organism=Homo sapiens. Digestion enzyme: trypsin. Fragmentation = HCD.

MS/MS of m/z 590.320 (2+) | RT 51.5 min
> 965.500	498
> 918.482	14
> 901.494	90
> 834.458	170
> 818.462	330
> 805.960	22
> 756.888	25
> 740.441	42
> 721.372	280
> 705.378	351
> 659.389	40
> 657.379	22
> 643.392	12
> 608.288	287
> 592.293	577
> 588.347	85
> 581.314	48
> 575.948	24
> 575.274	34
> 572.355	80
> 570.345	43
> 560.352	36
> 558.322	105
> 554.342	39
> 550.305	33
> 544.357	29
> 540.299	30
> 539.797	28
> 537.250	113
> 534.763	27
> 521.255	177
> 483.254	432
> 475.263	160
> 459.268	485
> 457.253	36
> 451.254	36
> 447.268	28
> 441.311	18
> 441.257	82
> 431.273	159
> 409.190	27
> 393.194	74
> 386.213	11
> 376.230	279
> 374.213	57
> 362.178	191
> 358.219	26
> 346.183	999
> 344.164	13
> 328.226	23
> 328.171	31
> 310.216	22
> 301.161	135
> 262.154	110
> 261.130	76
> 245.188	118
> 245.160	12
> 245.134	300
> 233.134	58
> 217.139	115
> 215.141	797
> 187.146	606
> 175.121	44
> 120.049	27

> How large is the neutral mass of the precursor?
The m/z less the proton mass (1.00728), all multiplied by 2, is 1178.625 Da.

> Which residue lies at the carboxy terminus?
That is arginine (R).

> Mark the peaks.
175.121 = y_1, 262.154 = y_2, 393.194 = y_3, 521.255 = y_4, 592.293 = y_5, 705.378 = y_6, 818.462 = y_7, 965.500 = y_8, 483.254 = y_8^2, 539.797 = y_9^2, 215.141 = b_2, 362.178 = b_3, 475.263 = b_4, 588.347 = b_5, 659.389 = b_6, 918.482 = b_8, 451.254 = y_8-CH4SO^2, 344.164 = b_3-H2O, 457.253 = b_4-H2O, 187.146 = a_2, 447.268 = a_4, 560.352 = a_5, 558.322 = prec-CH4SO^2, 581.314 = prec-H2O^2, 233.134 = internal LM[+15.9949]-CO, 261.130 = internal LM[+15.9949], 374.213 = internal LM[+15.9949]L, 540.299 = y_9^2+i

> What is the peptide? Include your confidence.
1. TLM[+15.9949]LLAQMSR [98%]

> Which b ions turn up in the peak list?
b2, b3, b4, b5, b6 and b8.

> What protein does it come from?
Interferon alpha-1/13 (IFNA1, P01562), residues 37 to 46.

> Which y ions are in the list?
y1, y2, y3, y4, y5, y6, y7, y8 and y9.

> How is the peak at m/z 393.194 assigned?
At m/z 393.194 the ion is y_3, which denotes the last 3 residues (MSR), charge 1+.